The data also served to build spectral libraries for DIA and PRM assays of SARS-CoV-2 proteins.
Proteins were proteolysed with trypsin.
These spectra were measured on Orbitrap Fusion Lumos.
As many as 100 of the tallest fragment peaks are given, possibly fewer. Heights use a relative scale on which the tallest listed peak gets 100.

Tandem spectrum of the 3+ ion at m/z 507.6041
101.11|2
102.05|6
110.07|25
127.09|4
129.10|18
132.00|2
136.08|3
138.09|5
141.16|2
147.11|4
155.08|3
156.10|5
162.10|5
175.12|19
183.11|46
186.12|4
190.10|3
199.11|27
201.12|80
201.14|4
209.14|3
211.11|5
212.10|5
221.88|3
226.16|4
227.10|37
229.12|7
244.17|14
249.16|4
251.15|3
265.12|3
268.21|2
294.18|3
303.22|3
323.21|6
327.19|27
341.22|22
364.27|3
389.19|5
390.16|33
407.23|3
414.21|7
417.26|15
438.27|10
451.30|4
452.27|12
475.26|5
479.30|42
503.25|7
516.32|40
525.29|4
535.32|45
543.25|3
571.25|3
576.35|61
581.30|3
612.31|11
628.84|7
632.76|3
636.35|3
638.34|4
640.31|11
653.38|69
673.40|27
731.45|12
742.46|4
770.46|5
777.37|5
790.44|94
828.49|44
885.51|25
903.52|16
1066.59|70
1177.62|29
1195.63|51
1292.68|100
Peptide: EVPEYLHHVNKR [secure, 99%]
PTMs: none
Theoretical neutral mass: 1519.7896 Da
Error: +0.6 ppm
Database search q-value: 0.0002
Stretches of unproven order: E1-V2
Peak assignments: 175.12 [y1], 303.22 [y2], 417.26 [y3], 516.32 [y4], 653.38 [y5], 327.19 [y5^2+], 790.44 [y6], 903.52 [y7], 452.27 [y7^2+], 1066.59 [y8], 1195.63 [y9], 1292.68 [y10], 229.12 [b2], 636.35 [y5-17], 525.29 [y8-17^2+], 1177.62 [y9-18], 211.11 [b2-18], 102.05 [a1], 201.12 [a2], 199.11 [int(PE-28)], 227.10 [int(PE)], 251.15 [int(LH)], 390.16 [int(PEY)], 414.21 [int(YLH)], 503.25 [int(PEYL)], 543.25 [int(EYLH)], 640.31 [int(PEYLH)], 777.37 [int(PEYLHH)], 101.11 [imm(K)], 110.07 [imm(H)], 136.08 [imm(Y)]